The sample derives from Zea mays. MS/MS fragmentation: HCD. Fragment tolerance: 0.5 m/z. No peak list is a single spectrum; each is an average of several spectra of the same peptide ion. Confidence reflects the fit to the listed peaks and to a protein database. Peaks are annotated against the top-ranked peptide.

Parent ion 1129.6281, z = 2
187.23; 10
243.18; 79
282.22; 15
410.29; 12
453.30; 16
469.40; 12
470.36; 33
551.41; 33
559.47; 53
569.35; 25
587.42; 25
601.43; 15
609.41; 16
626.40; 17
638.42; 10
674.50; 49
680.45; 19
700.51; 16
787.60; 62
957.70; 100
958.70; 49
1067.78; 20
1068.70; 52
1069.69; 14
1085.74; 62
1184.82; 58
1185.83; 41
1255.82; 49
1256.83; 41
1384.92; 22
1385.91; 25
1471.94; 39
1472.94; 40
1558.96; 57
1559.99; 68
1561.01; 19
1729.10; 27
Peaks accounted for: b2 (243.18), y5 (559.47), b6-18 (569.35), b6 (587.42), y6 (674.50), b7 (700.51), y7 (787.60), y9 (957.70), y9 isotope (958.70), y10-18 (1067.78), y10-17 (1068.70), y10-17 isotope (1069.69), y10 (1085.74), y11 (1184.82), y11 isotope (1185.83), y12 (1255.82), y12 isotope (1256.83), y13 (1384.92), y14 (1471.94), y14 isotope (1472.94), y15 (1558.96), y15 isotope (1559.99), y17 (1729.10)
Peptide: ELVSTGLSSEAVQGIIDVLSIK
Match confidence: very strong
Formula: C99H172N24O35; Theoretical neutral mass: 2257.2417 Da; Explained intensity: 81%; Cleavages seen: 13 of 21; Order taken from the database: E1-L2, V3-T5, G14-I15, V18-K22